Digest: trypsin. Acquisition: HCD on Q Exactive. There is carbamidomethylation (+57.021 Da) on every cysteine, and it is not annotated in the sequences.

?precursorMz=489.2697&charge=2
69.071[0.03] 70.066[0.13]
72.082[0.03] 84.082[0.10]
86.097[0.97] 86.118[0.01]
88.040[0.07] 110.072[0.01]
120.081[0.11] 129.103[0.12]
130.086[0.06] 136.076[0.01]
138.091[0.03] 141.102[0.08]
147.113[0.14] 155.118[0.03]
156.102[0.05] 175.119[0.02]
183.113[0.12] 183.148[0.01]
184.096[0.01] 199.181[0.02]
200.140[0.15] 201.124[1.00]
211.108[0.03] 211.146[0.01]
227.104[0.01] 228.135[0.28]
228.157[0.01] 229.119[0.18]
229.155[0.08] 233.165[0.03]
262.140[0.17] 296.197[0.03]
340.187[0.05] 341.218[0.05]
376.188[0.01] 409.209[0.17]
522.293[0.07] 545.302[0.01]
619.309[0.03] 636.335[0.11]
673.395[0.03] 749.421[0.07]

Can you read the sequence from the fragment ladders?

From precursor m/z 489.2697 and charge 2+, the neutral mass comes to 976.525 Da.

y series, read from the C-terminus, beginning at water plus a proton (19.018):
y1 147.113: +128.095 = K
y2 262.140: +115.027 = D
y3 409.209: +147.069 = F
y4 522.293: +113.084 = L/I
y5 636.335: +114.042 = N
y6 749.421: +113.086 = L/I
Gap between the last y ion and the whole peptide (MH+): 228.11 = a mass that would fit D + L/I, or E + V, or M + P

Putting the steps together: [gap 228.11]LNLFDK. This is not a full sequence. I and L are not distinguished.

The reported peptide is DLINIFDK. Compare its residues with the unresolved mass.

Gap 228.11 -> DL (228.111)
Calculated mass 976.523 Da; observed 976.525 Da.

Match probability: 99%
Ion assignments: 84.08 (K-NH3 immonium) | 86.10 (L/I immonium) | 88.04 (a1) | 120.08 (F immonium) | 129.10 (y1-H2O) | 130.09 (y1-NH3) | 147.11 (y1) | 200.14 (internal IN-CO) | 201.12 (a2) | 211.11 (b2-H2O) | 228.14 (internal IN) | 229.12 (b2) | 262.14 (y2) | 341.22 (internal LIN) | 376.19 (internal IFD) | 409.21 (y3) | 522.29 (y4) | 619.31 (y5-NH3) | 636.34 (y5) | 749.42 (y6)